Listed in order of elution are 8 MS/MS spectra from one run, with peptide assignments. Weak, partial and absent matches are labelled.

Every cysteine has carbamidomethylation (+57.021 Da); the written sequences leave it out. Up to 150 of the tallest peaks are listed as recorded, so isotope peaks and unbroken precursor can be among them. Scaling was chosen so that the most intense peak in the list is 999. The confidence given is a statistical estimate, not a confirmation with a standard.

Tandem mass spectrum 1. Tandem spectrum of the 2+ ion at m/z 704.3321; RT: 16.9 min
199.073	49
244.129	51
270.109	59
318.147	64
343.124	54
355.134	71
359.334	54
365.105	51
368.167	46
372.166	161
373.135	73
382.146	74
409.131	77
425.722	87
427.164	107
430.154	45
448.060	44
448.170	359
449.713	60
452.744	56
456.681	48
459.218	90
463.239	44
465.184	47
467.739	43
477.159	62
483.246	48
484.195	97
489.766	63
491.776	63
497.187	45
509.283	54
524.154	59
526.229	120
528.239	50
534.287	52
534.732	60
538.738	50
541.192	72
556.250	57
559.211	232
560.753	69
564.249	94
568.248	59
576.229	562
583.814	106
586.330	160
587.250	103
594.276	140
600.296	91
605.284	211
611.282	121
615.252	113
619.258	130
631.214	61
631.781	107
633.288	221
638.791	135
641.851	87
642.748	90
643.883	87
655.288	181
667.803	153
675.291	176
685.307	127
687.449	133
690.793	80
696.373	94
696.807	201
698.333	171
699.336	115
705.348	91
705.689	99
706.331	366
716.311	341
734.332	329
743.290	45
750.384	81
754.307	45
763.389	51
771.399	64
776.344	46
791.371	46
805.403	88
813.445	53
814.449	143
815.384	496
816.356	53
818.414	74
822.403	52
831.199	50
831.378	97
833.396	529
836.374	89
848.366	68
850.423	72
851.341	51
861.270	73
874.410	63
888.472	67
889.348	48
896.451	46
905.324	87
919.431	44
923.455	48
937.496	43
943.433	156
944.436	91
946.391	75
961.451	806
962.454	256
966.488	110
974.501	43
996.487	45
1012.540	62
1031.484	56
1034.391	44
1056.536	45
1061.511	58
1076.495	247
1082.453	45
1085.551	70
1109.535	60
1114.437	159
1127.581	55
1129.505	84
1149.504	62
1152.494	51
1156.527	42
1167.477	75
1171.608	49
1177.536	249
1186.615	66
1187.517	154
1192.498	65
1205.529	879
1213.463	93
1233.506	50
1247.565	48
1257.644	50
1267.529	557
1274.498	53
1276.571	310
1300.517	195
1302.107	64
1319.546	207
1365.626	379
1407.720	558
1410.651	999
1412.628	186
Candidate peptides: not identified
Observed mass: 1406.650 Da

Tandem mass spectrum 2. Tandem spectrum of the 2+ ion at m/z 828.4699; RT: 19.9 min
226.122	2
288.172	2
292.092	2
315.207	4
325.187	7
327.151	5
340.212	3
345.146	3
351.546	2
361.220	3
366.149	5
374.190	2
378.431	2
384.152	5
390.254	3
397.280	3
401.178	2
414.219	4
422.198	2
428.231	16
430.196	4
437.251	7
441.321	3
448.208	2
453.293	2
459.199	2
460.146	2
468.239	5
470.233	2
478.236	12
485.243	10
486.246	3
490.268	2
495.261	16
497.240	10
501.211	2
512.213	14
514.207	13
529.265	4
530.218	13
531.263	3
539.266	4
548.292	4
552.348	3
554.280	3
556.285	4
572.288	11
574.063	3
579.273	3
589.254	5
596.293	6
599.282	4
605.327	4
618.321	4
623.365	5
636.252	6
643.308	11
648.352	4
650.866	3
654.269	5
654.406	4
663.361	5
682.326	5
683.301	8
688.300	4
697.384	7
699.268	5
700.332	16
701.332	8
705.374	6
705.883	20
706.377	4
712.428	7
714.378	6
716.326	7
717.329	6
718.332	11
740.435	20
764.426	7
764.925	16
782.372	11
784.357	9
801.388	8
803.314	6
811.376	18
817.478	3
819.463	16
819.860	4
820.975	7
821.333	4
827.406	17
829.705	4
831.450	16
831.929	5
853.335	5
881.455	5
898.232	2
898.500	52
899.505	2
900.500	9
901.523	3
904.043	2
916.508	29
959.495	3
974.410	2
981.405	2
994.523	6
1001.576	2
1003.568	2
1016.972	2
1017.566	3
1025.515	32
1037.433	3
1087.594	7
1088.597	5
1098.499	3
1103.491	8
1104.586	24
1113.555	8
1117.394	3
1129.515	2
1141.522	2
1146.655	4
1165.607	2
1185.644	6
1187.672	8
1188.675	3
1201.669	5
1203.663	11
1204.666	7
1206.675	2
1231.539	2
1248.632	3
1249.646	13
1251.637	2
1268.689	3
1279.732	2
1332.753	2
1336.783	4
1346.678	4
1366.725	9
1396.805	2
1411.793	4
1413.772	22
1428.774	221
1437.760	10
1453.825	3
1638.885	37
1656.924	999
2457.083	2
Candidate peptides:
#1 ARLNALHLSDKVYR (confidence 50%)
#2 something unlisted (confidence 50%)
Observed mass: 1654.925 Da
Assignments: y3 = 437.251, b12-H2O++ = 650.866, y12-H2O++ = 705.883, parent-H2O++ = 819.463, y8 = 1017.566, y10 = 1201.669, y12-NH3 = 1411.793, y12 = 1428.774

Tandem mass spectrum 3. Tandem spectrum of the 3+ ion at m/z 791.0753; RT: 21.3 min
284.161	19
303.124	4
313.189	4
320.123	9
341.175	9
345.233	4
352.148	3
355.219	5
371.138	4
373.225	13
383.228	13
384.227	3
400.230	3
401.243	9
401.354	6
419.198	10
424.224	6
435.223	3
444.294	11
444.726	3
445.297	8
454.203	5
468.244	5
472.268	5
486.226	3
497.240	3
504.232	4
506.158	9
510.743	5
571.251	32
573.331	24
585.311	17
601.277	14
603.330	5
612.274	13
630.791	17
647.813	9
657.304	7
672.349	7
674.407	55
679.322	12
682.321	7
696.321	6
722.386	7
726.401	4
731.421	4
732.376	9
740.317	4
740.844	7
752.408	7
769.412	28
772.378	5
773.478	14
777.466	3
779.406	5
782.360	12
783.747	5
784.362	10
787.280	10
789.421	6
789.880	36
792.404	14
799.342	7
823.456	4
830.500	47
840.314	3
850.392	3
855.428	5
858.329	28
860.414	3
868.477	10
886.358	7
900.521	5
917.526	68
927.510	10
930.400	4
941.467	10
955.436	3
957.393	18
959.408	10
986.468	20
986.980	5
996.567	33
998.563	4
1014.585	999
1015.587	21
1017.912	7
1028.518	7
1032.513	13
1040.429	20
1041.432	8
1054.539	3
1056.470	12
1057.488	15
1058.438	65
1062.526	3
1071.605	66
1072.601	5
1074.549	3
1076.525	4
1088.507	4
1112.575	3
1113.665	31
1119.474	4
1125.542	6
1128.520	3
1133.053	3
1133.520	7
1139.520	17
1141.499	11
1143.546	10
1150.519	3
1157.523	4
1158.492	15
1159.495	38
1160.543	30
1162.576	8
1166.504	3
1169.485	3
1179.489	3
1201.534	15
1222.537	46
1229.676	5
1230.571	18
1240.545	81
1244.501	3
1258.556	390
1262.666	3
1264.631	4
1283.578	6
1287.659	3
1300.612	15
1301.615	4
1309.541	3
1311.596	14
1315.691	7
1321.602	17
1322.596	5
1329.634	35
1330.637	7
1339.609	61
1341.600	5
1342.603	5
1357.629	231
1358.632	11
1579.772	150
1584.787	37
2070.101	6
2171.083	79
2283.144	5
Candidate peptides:
#1 AEGFFGMYRGAAVNLTLVTPEK (confidence 60%)
#2 something unlisted (confidence 40%)
Observed mass: 2370.204 Da
Assignments: y5 = 573.331, b13++ = 679.322, b7 = 740.317, b15-NH3++ = 784.362, y9-H2O = 996.567, y9 = 1014.585, y9 M+1 = 1015.587, y10 = 1113.665, a12 = 1230.571, b12-H2O = 1240.545, b12 = 1258.556, b13-H2O = 1339.609, b13 = 1357.629, b13 M+1 = 1358.632, b15 = 1584.787, y21-NH3 = 2283.144

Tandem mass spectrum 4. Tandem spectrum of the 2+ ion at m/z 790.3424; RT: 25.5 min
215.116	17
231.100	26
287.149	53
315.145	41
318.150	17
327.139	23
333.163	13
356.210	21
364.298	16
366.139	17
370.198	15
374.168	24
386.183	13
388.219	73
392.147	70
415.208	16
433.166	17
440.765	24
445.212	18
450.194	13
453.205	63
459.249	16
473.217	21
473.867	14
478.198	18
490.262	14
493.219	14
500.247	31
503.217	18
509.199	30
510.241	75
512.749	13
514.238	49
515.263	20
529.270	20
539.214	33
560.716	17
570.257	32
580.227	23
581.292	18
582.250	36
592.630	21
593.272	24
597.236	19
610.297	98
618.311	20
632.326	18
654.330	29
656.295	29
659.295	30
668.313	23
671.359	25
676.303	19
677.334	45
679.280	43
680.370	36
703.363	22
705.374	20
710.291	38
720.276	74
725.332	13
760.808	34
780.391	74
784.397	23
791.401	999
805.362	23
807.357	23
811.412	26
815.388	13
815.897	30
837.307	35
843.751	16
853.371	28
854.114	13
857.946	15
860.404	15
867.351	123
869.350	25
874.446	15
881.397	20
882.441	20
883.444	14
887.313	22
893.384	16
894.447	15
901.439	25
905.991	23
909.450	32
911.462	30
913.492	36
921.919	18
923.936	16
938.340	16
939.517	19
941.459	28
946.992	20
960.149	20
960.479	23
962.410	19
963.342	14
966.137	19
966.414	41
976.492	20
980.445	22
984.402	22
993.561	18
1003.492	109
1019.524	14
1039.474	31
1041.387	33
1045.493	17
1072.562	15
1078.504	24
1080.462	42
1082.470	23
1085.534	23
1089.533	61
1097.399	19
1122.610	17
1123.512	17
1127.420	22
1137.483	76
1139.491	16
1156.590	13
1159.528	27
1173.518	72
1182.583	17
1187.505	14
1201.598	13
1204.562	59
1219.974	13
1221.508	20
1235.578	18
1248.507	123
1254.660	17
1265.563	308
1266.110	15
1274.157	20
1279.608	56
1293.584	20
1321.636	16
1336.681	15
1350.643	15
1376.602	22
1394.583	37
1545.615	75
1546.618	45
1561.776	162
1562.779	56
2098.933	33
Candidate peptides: no reliable match
Observed mass: 1578.670 Da

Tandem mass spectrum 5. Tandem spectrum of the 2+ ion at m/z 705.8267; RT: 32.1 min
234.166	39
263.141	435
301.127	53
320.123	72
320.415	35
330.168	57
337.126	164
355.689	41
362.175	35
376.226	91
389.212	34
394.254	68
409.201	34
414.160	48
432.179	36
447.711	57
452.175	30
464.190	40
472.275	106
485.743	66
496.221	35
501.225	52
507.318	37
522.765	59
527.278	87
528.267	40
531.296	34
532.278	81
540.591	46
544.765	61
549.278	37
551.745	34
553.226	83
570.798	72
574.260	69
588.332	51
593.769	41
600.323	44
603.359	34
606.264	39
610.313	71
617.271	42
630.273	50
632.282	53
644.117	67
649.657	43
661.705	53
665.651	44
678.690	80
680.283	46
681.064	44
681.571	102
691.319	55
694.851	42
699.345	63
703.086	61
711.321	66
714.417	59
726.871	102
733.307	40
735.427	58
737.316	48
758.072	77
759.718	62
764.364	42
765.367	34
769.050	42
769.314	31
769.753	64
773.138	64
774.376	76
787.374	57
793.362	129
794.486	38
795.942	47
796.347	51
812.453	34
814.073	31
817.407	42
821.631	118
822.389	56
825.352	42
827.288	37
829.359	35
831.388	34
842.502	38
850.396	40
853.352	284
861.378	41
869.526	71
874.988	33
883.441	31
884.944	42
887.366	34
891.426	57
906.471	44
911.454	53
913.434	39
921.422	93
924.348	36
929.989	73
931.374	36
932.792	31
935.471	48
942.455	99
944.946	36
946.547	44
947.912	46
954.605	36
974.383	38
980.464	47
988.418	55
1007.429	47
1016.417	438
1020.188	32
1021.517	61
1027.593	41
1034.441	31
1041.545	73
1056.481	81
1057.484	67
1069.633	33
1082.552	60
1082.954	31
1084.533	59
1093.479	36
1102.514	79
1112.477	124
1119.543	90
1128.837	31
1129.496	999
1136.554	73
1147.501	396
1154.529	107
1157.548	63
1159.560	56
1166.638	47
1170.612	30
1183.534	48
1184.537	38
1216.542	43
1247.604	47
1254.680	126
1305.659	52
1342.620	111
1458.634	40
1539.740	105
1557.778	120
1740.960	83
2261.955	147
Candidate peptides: unknown
Observed mass: 1409.639 Da

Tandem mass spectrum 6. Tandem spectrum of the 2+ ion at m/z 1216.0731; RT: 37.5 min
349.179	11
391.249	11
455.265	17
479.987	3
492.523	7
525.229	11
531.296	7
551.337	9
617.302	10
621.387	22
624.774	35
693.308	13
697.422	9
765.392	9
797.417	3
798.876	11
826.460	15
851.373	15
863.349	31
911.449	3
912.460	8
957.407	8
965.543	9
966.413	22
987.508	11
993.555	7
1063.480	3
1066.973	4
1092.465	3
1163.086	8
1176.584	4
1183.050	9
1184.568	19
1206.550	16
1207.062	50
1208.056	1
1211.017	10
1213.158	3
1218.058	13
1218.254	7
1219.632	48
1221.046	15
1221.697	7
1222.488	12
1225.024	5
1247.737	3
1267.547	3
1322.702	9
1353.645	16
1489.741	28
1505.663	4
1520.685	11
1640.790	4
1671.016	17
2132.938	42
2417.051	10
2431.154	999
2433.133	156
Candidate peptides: unassigned
Observed mass: 2430.132 Da

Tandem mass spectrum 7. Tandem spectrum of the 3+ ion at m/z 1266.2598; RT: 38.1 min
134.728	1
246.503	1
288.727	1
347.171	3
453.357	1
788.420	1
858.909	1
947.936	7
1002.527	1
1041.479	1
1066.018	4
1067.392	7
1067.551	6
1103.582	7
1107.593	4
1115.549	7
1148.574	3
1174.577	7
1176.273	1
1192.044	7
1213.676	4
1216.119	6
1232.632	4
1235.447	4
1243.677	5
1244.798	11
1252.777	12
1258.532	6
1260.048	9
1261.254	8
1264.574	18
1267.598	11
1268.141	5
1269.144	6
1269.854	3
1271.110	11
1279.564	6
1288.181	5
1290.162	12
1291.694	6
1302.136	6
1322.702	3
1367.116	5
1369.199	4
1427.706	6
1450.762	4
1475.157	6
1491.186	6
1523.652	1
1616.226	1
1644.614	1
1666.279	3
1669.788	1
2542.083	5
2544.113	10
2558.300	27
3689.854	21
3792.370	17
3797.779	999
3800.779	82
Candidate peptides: no confident match
Observed mass: 3795.758 Da

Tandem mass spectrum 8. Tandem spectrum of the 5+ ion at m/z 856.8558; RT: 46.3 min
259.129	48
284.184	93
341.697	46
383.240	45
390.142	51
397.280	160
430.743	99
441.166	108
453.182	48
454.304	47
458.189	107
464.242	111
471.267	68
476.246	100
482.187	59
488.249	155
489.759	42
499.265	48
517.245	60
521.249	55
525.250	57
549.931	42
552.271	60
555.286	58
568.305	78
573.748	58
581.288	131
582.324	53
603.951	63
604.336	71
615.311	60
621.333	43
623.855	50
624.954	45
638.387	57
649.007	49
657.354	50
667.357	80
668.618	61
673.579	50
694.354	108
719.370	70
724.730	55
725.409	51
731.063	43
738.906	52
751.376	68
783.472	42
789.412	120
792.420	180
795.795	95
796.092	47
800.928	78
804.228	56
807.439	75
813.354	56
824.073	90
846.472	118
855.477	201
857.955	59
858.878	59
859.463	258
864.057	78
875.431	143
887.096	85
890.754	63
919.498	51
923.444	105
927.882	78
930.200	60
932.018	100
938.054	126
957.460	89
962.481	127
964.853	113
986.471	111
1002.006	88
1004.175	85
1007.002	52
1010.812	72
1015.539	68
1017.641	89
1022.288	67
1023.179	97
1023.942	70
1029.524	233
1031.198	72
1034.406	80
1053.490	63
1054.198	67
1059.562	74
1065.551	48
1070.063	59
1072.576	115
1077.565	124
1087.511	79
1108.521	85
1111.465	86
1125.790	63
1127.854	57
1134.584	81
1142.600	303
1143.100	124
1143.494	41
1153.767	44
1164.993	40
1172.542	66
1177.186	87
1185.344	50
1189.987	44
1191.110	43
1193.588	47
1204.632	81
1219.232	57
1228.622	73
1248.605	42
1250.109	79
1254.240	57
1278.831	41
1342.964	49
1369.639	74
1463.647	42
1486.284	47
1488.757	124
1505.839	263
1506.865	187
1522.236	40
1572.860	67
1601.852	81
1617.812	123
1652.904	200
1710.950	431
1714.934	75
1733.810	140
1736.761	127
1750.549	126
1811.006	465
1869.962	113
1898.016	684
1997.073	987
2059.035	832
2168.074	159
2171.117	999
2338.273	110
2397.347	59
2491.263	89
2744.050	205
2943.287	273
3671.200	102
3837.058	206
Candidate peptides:
#1 MTDKNFLGRPVEVLLNDDLIVSTGFGSGLATVHVTTVVHK (confidence 90%)
PTMs: none
Explained intensity: 29%
Organism: Homo sapiens
Observed mass: 4279.243 Da
Assignments: y3 = 383.240, internal LNDD = 458.189, y18+++ = 604.336, b11-H2O++ = 621.333, y7 = 783.472, b14-NH3++ = 792.420, b14++ = 800.928, y17-H2O++ = 846.472, y28+++ = 964.853, b18++ = 1029.524, b30+++ = 1054.198, b20++ = 1142.600, b20++ M+1 = 1143.100, b28++ = 1488.757, y15 = 1505.839, y16 = 1652.904, y19 = 1898.016, y20 = 1997.073, b19 = 2171.117, y23 = 2338.273

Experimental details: Source organism: Homo sapiens. Leaflet tissue homogenised in T-PER with protease inhibitors, acetone precipitation, urea, DTT/iodoacetamide, trypsin digestion, C18 ZipTip desalting; nanoUHPLC C18 (Bruker Fifteen column), timsTOF Pro DDA-PASEF, positive mode. Enzyme used for proteolysis: trypsin.